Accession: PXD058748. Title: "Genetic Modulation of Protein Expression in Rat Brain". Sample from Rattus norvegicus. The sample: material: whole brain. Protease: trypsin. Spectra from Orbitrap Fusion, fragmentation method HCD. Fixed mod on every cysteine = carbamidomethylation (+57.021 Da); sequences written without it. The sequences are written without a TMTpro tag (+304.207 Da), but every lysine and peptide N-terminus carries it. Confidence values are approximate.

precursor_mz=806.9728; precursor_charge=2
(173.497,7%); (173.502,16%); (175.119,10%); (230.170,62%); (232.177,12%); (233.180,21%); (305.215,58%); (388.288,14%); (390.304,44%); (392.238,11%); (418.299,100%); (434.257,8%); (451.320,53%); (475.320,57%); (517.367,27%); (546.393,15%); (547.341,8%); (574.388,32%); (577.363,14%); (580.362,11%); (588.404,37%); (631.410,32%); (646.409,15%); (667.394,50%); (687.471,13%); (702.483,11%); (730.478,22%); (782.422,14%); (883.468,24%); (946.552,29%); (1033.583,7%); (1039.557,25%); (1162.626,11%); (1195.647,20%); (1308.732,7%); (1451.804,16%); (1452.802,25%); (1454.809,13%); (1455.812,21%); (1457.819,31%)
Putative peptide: LGVGVTDSEK (0.99)
Chemical formula: C58[13C]14H123N13[15N]4O23
Neutral mass: 1611.931 Da
Ion assignments:
- 451.320: y1
- 580.362: y2
- 667.394: y3
- 782.422: y4
- 883.468: y5
- 1039.557: y7
- 1195.647: y9
- 418.299: b1
- 475.320: b2
- 574.388: b3
- 631.410: b4
- 730.478: b5
- 946.552: b7
- 1033.583: b8
- 1162.626: b9
- 390.304: a1
- 546.393: a3
- 702.483: a5
- 305.215: whole tag